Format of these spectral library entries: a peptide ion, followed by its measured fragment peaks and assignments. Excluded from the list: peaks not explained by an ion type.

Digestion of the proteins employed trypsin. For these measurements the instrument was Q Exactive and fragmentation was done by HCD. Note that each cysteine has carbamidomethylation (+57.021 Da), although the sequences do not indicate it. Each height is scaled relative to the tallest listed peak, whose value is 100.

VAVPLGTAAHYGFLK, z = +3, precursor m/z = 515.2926
120.081,100 imm. F
171.112,64 b2
183.148,51 internal PL-CO
143.118,51 a2
129.101,47 y1-H2O
147.113,45 y1
136.075,44 imm. Y
1064.547,39 y10
233.163,33 internal FL-CO
211.144,26 internal PL
130.085,20 y1-NH3
110.071,18 imm. H
197.128,16 internal VP
699.377,16 b14++
261.158,15 internal FL
260.196,15 y2
589.821,14 y11++ iso1
532.774,14 y10++
1007.520,13 y9
637.842,13 y12++
589.318,13 y11++
764.403,13 y6
835.442,12 y7
Estimated probability: 0.99